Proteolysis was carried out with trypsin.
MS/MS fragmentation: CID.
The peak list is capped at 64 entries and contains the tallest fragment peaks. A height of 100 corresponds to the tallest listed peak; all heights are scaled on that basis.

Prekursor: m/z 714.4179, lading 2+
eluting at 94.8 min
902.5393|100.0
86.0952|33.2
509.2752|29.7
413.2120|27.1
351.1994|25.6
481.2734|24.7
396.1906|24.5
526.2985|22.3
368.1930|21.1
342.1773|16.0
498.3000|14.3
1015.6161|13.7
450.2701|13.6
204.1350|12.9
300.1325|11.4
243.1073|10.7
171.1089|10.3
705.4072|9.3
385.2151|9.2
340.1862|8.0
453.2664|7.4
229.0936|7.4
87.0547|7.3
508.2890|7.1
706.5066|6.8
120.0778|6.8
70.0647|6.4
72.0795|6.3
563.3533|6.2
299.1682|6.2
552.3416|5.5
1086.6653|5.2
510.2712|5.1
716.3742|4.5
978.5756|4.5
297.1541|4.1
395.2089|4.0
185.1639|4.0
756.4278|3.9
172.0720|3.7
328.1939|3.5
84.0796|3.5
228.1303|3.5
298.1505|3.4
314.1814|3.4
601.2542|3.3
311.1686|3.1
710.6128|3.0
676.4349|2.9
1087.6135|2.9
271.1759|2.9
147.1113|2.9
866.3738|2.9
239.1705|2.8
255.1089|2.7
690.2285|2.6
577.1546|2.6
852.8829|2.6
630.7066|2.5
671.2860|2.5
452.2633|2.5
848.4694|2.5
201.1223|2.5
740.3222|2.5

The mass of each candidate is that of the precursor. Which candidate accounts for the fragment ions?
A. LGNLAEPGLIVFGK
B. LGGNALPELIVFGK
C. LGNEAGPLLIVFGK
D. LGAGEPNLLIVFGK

B, peptide LGGNALPELIVFGK. Matched b and y fragment ions: 7 for A, 14 for B, 7 for C and 8 for D.

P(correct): 99%
Fragment assignments:
147.1113: y1
204.1350: y2
351.1994: y3
450.2701: y4
563.3533: y5
676.4349: y6
902.5393: y8
1015.6161: y9
1086.6653: y10
228.1303: b3
342.1773: b4
413.2120: b5
526.2985: b6
978.5756: b10
395.2089: b5-H2O
396.1906: b5-NH3
508.2890: b6-H2O
509.2752: b6-NH3
314.1814: a4
498.3000: a6
705.4072: precursor-H2O++
172.0720: int. GN
229.0936: int. GGN
243.1073: int. GNA
299.1682: int. NAL
340.1862: int. LPE
453.2664: int. LPEL
552.3416: int. PELIV
70.0647: imm P
72.0795: imm V
84.0796: imm K-NH3
86.0952: imm L/I
87.0547: imm N